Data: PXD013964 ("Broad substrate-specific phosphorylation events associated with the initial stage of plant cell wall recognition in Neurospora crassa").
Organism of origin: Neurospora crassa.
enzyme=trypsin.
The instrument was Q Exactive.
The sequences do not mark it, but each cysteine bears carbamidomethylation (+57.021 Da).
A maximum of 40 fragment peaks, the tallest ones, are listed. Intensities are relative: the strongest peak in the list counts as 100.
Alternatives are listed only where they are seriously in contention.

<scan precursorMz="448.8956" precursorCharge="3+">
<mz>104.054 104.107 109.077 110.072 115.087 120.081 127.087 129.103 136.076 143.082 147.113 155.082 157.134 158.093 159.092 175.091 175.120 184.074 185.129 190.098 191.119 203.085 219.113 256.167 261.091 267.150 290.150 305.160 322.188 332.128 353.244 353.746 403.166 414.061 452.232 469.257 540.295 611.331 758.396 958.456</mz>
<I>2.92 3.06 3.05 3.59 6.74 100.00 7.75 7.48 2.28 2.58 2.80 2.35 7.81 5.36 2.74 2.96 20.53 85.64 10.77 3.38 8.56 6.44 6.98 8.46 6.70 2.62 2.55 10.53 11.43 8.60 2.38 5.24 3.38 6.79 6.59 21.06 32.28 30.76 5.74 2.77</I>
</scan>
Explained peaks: 175.120 = y1 | 322.188 = y2 | 469.257 = y3 | 540.295 = y4 | 611.331 = y5 | 758.396 = y6 | 185.129 = b2 | 256.167 = b3 | 158.093 = y1-17 | 305.160 = y2-17 | 452.232 = y3-17 | 157.134 = a2 | 115.087 = internal AA-28 | 143.082 = internal AA | 175.091 = internal AM-28 | 191.119 = internal AF-28 | 203.085 = internal AM | 219.113 = internal AF | 261.091 = internal ME | 290.150 = internal AFA | 332.128 = internal AME | 403.166 = internal AAME | 104.054 = imm. M | 120.081 = imm. F
Possible peptides:
1) LAAMEAFAAFFR: 99%
Mods: none
Residues whose order the peaks leave open: L1-A2, M4-A6